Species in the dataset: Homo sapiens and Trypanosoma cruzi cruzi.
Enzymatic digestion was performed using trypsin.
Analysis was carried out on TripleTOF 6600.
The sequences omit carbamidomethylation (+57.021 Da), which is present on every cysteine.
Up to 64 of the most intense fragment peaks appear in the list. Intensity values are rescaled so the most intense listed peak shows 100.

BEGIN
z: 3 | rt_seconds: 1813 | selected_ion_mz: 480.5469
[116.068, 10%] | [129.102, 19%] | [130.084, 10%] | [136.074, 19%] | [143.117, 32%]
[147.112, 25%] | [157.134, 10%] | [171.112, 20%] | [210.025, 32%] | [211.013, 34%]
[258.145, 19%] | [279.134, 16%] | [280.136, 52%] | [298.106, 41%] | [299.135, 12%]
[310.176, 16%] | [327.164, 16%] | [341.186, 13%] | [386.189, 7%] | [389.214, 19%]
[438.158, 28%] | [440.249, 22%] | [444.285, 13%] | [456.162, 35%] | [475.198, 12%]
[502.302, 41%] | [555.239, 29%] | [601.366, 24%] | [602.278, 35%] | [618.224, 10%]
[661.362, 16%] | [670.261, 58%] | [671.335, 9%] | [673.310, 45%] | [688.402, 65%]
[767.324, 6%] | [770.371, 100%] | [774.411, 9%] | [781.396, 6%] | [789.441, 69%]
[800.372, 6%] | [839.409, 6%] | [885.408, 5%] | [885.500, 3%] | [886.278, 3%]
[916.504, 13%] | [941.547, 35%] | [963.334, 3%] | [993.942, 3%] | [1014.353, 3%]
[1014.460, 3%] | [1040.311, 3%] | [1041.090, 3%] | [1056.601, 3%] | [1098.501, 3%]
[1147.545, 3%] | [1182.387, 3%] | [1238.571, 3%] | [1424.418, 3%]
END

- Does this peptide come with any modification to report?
  No, none to report.

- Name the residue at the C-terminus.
  Lysine, written K.

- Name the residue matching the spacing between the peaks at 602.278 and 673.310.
  Observed difference: 71.032. Matching residue: alanine (A). Residue mass: 71.037.

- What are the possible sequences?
  CHSAVDPAEYYK
Estimated probability: 99%

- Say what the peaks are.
  770.37	y6
670.26	b6
673.31	y5
456.16	b4
602.28	y4
555.24	b5
438.16	b4-H2O
147.11	y1
129.10	y1-H2O
136.07	imm(Y)
258.15	internal SAV
310.18	y2
475.20	b9-H2O²⁺
130.08	y1-NH3
767.32	b7
885.41	y7

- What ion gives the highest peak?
  Assignment for m/z 770.371: y6, i.e. the last 6 residues (PAEYYK), charge 1+.

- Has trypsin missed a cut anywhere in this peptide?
  None present.

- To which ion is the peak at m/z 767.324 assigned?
  The identity of the m/z 767.324 peak is b7: the first 7 residues (CHSAVDP), charge 1+.

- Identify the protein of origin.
  Mucin-2 (MUC2, Q02817, Homo sapiens), residues 601 to 612.